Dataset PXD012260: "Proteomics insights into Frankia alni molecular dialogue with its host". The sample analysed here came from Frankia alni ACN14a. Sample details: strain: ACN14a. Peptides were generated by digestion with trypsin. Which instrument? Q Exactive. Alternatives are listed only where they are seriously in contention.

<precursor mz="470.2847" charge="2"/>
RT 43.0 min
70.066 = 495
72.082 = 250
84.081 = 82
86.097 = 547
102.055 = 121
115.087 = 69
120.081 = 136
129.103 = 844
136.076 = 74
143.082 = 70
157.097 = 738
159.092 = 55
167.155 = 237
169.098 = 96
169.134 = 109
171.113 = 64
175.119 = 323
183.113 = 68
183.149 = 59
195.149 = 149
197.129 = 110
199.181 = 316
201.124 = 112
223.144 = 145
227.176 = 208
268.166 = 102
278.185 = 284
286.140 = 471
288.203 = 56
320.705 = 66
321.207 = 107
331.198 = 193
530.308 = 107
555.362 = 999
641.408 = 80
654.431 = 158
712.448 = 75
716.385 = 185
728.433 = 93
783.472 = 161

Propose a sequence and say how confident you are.
GVEVPAVLR (secure, 99%)

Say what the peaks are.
{"70.066": "imm P", "72.082": "imm V", "86.097": "imm L/I", "102.055": "imm E", "129.103": "a2", "157.097": "b2", "169.098": "int PA", "169.134": "int VP-28", "171.113": "int AV", "175.119": "y1", "197.129": "int VP", "268.166": "int VPA", "278.185": "y5^2", "286.140": "b3", "288.203": "y2", "555.362": "y5", "654.431": "y6", "783.472": "y7"}

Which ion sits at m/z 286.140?
m/z 286.140 is b3: the first 3 residues (GVE), charge 1+.